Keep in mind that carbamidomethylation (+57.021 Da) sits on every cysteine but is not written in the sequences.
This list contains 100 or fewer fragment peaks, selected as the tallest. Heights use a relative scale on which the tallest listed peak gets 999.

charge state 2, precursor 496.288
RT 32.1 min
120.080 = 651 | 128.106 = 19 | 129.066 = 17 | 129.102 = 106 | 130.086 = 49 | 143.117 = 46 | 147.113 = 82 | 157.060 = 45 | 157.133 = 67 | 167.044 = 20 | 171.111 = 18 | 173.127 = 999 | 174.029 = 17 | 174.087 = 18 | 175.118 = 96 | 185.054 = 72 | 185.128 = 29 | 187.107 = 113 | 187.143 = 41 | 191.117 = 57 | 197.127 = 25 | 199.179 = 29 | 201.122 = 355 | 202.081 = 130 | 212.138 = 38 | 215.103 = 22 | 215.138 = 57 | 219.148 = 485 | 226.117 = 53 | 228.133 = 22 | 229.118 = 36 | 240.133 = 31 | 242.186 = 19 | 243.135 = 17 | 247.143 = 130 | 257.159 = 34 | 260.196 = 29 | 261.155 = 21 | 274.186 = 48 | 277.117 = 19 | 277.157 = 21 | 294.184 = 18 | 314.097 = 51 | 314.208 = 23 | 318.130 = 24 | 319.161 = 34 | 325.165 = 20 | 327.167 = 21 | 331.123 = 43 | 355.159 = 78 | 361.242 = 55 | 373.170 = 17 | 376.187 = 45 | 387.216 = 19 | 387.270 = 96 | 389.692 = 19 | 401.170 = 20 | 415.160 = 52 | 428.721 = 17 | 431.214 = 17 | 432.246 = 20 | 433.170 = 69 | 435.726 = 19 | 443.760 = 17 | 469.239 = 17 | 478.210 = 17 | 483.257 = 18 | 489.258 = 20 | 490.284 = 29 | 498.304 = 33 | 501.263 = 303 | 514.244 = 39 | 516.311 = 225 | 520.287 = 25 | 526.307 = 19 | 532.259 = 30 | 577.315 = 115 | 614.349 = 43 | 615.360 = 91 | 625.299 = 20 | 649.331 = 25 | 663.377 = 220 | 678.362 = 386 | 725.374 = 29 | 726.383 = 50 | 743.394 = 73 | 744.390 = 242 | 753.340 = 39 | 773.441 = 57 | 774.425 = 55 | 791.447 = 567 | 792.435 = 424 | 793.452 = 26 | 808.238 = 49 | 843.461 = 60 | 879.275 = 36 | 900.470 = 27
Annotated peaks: {"147.113": "y1", "260.196": "y2", "361.242": "y3", "490.284": "y4", "577.315": "y5", "678.362": "y6", "791.447": "y7", "201.122": "b2", "314.208": "b3", "129.102": "y1-H2O", "130.086": "y1-NH3", "242.186": "y2-H2O", "773.441": "y7-H2O", "774.425": "y7-NH3", "443.760": "y8-H2O++", "173.127": "a2", "318.130": "int. TSE", "431.214": "int. LTSE"}
Assignment: SLLTSETLK
Conf.: very likely
Close rivals: SLITSETIK - long shot
PTMs: none; Formula: C43H78N10O16; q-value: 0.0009; Neutral mass: 990.561 Da; Residues whose order the peaks leave open: S1-L2

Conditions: The sample was sourced from Caenorhabditis elegans. Experimental condition: material: embryos; treatment: heat stress (26 °C); extract: GFP-Trap immunoprecipitation. Digest: trypsin. MS2 spectra: HCD, acquired on Orbitrap Exploris 480.